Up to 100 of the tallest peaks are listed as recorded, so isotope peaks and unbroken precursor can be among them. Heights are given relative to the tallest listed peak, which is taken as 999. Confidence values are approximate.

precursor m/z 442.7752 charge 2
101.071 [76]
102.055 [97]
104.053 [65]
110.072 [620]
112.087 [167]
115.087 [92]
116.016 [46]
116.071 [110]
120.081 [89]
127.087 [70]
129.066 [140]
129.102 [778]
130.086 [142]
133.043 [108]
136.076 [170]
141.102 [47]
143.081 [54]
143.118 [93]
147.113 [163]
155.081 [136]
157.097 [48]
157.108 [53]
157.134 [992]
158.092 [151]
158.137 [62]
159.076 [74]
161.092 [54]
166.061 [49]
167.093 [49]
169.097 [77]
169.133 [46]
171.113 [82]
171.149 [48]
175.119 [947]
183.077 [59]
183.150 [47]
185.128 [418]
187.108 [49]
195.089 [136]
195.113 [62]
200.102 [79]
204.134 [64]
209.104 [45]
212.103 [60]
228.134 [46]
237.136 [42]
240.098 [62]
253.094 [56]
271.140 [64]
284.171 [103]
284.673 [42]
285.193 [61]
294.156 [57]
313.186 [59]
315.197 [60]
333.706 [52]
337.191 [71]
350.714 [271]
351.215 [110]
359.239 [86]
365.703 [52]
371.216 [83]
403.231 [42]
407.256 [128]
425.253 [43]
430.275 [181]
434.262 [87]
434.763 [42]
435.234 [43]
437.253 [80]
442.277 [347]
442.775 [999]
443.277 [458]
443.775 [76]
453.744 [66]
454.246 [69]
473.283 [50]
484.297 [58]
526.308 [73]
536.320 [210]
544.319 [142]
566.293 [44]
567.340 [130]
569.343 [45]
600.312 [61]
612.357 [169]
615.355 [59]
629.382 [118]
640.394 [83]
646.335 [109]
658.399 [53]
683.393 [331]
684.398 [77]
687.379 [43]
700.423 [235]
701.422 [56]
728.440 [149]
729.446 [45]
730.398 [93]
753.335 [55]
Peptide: AIAGAIGRR, 99%
PTMs: none; Theoretical neutral mass: 883.5352 Da; Error: +0.7 ppm; Intensity explained: 48%; Bond coverage: 5 of 8; Source protein: glucokinase (NCU00575, Q7SF75); Position in protein: 639-647; Taxon: Neurospora crassa; Observed mass: 883.536 Da
Identified fragments:
ion	m/z
imm R-NH3	112.087
y1-H2O	157.108
a2	157.134
y1-NH3	158.092
a2 M+1	158.137
y1	175.119
b2	185.128
int AGA	200.102
a4	285.193
b4	313.186
y6 2+	315.197
y7 2+	350.714
y7 2+ M+1	351.215
y3-NH3	371.216
y8 2+	407.256
precursor-NH3 2+	434.262
precursor-NH3 2+ M+1	434.763
precursor 2+	442.775
precursor 2+ M+1	443.277
precursor 2+ M+2	443.775
y4-NH3	484.297
b7-H2O	536.320
y6-NH3	612.357
y6	629.382
y7-NH3	683.393
y7-NH3 M+1	684.398
y7	700.423
y7 M+1	701.422

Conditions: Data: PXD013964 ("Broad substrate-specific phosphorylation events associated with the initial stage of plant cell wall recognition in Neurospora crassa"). Sampled organism(s): Neurospora crassa. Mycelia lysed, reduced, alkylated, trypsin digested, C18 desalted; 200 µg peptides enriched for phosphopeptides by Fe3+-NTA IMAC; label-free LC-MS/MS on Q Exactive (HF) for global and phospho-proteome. Recorded for this sample: strain: FGSC 2489; genotype: wild type; medium: Vogel's salts, pre-grown on 2% sucrose; treatment: glucomannodextrins; dose: 2 mM; time: 2 minute. Digestion of the proteins employed trypsin.